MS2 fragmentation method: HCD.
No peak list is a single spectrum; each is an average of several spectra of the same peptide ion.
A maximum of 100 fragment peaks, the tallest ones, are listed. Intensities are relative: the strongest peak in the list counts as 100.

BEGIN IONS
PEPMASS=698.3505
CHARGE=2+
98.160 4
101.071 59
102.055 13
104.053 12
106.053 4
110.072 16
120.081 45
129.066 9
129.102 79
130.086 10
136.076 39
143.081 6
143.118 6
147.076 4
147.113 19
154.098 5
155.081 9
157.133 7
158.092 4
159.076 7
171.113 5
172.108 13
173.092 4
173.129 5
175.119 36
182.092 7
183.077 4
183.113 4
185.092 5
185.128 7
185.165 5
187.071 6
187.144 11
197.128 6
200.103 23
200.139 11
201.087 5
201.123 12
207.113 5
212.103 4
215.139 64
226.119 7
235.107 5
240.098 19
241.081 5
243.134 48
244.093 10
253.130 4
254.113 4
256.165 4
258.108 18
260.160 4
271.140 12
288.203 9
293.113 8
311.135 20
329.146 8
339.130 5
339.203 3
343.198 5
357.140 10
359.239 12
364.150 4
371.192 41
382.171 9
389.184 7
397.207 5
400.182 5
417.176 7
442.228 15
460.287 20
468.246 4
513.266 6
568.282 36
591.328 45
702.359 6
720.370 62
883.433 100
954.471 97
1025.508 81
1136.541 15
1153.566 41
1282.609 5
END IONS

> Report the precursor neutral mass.
The calculation (m/z − 1.00728) × 2 returns 1394.686 Da.

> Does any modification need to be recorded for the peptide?
Negative.

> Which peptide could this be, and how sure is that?
LEQAAYEMTALR
Confidence: 99%

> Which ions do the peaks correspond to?
101.071 [imm(Q)]; 102.055 [imm(E)]; 104.053 [imm(M)]; 136.076 [imm(Y)]; 143.081 [internal-AA]; 155.081 [internal-TA-H2O]; 157.133 [internal-AL-CO]; 158.092 [y1-NH3]; 172.108 [internal-QA-CO]; 173.092 [internal-TA]; 175.119 [y1]; 185.128 [internal-AL]; 200.103 [internal-QA]; 207.113 [internal-AY-CO]; 215.139 [a2]; 235.107 [internal-AY]; 240.098 [internal-EQ-H2O]; 243.134 [b2]; 258.108 [internal-EQ]; 271.140 [internal-QAA]; 288.203 [y2]; 293.113 [internal-YE]; 311.135 [internal-EQA-H2O]; 329.146 [internal-EQA]; 343.198 [a3]; 359.239 [y3]; 364.150 [internal-AYE]; 371.192 [b3]; 400.182 [internal-EQAA]; 442.228 [b4]; 460.287 [y4]; 513.266 [b5]; 568.282 [y10-H2O++]; 591.328 [y5]; 702.359 [y6-H2O]; 720.370 [y6]; 883.433 [y7]; 954.471 [y8]; 1025.508 [y9]; 1136.541 [y10-NH3]; 1153.566 [y10]; 1282.609 [y11]

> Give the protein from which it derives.
Probable protein adenylyltransferase Fic (fic, P20605), residues 32 to 43.

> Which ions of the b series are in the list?
b2, b3, b4 and b5.

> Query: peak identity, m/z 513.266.
The signal at m/z 513.266 corresponds to b5, namely the first 5 residues (LEQAA), charge 1+.

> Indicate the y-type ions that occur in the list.
y1, y2, y3, y4, y5, y6, y7, y8, y9, y10 and y11.